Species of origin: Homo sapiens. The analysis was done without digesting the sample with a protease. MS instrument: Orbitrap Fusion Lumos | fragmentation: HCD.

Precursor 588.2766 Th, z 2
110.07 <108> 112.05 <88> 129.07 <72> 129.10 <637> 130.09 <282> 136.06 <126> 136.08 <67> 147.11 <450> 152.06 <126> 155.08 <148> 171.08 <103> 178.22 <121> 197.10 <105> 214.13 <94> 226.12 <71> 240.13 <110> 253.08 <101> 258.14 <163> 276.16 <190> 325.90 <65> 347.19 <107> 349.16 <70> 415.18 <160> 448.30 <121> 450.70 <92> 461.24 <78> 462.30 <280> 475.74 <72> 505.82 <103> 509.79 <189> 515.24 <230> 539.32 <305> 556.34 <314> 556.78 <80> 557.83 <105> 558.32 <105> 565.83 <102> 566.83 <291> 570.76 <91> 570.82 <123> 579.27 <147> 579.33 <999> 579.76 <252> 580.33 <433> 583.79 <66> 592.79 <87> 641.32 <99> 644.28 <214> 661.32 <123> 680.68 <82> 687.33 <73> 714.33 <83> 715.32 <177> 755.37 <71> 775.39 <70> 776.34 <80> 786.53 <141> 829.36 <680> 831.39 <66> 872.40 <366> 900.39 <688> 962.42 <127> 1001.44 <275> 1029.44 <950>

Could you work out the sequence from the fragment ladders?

The precursor m/z of 588.2766 at charge 2+ translates to a neutral mass of 1174.539 Da.

For the y series, read from the C-terminus and start from water plus a proton (19.018):
y1 147.11: +128.09 = K
y2 276.16: +129.05 = E
y3 347.19: +71.03 = A
y4 461.24: +114.05 = N
y6 661.32: +200.08 = a gap that may be A + E, or C + P (this step gives no order)
y7 776.34: +115.02 = D
y8 962.42: +186.08 = W
Intact peptide (MH+) less the final y ion: 213.13 = a gap that may be G + R, or N + V (this step gives no order)

Take a proton (1.007) as the start and read the b series from the N-terminus:
b2 214.13: +213.12 = a gap that may be G + R, or N + V (this step gives no order)
b4 515.24: +301.11 = a gap that may be D + W (this step gives no order)
b5 644.28: +129.04 = E
b6 715.32: +71.04 = A
b7 829.36: +114.04 = N
b8 900.39: +71.03 = A
b9 1029.44: +129.05 = E
Subtracting water and the last b ion from MH+: 128.10 = K

Partial sequence: [213.12 Da]WDEANAEK.

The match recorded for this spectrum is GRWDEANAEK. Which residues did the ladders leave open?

213.12: GR, 213.123 by calculation
Its calculated mass is 1174.537 Da, and the precursor gives 1174.539.

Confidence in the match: 99%
Fragment annotation:
129.10,y1-H2O
130.09,y1-NH3
147.11,y1
197.10,b2-NH3
214.13,b2
258.14,y2-H2O
276.16,y2
347.19,y3
349.16,b6-H2O++
415.18,b7++
450.70,b8++
461.24,y4
515.24,b4
579.27,prec-H2O++
579.76,prec-NH3++
644.28,b5
661.32,y6
715.32,b6
776.34,y7
829.36,b7
872.40,a8
900.39,b8
962.42,y8
1001.44,a9
1029.44,b9